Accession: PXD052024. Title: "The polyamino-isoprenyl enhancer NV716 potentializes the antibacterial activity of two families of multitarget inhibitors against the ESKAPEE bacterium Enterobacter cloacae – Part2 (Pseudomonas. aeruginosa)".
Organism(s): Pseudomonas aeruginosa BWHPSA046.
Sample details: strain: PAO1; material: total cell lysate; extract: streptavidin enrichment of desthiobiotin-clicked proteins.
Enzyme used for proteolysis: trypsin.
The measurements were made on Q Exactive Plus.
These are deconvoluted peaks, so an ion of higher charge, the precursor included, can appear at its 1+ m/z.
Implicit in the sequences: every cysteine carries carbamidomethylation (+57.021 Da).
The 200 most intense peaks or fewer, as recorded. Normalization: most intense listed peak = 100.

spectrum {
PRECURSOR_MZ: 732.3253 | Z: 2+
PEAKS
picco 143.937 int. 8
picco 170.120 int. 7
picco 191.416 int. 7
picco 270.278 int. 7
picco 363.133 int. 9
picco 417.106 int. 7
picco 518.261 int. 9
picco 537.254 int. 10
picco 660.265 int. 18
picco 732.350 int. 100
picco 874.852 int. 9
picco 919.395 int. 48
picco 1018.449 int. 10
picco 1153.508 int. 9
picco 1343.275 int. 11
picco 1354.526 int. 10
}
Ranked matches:
- TSEQVEAEARPSC: very likely
Elemental formula: C57H94N18O25S | Precursor mass error: +0.2 ppm | From protein: Ditrans,polycis-undecaprenyl-diphosphate synthase ((2E,6E)-farnesyl-diphosphate specific) (uppS, Q9HXY2) | Position in protein: 239-251 | Protein's organism: Pseudomonas aeruginosa | Order taken from the database: T1-Q4, E6-R10, P11-C13
Peaks accounted for: y3 363.13, y8 919.40, y9 1018.45